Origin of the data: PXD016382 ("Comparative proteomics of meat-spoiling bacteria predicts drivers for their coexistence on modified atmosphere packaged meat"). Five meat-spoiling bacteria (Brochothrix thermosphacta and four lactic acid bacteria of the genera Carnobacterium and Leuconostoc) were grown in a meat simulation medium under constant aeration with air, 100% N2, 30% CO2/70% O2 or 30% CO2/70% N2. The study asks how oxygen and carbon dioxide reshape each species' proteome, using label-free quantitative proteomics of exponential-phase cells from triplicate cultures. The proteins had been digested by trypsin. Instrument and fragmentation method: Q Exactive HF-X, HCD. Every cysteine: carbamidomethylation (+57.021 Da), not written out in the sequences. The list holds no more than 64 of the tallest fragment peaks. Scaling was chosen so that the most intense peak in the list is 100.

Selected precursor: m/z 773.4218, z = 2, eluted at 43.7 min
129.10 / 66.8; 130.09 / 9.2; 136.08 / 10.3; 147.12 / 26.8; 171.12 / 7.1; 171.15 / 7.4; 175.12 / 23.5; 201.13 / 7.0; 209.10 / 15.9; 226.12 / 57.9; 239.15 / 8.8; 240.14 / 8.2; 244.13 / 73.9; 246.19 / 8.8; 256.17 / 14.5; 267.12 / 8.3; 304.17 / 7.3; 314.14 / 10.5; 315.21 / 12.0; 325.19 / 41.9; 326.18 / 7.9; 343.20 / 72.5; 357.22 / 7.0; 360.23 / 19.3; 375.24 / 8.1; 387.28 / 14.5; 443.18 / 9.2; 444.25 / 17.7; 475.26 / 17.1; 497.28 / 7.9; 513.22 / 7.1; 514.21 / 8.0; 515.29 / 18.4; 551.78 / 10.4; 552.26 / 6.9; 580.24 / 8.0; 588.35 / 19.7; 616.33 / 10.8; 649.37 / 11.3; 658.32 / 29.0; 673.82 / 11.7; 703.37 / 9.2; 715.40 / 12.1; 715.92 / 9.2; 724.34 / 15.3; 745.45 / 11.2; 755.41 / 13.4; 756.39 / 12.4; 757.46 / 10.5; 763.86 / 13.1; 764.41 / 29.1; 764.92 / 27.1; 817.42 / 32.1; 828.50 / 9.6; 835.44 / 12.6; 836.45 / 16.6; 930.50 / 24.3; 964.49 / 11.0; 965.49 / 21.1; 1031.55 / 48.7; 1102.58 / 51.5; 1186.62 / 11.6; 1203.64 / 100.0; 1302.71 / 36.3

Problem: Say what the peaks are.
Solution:
147.12,y(1) +K
246.19,y(2) +V
360.23,y(3) +N
475.26,y(4) +D
588.35,y(5) +I
703.37,y(6) +D
817.42,y(7) +N
930.50,y(8) +I
1031.55,y(9) +T
1102.58,y(10) +A
1203.64,y(11) +T
1302.71,y(12) +V
244.13,b(2) +DK
343.20,b(3) +V
444.25,b(4) +T
515.29,b(5) +A
1186.62,b(11)
129.10,y(1)-18
130.09,y(1)-17
226.12,b(2)-18
325.19,b(3)-18
326.18,b(3)-17
497.28,b(5)-18
315.21,a(3)
764.41,p-18(2+)
201.13,int(VT)

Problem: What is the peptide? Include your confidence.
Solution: DKVTATINDIDNVK
Assignment confidence: near certain, 99%
Other contenders: n/a

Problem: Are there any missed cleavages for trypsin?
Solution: The number of missed sites is 1: after K2.

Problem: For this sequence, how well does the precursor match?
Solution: Calculated m/z 773.4096 implies an error of +15.8 ppm.

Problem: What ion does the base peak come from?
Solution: The signal at m/z 1203.64 corresponds to y(11), namely the last 11 residues (TATINDIDNVK), charge 1+.

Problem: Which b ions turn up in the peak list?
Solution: b2, b3, b4, b5 and b11.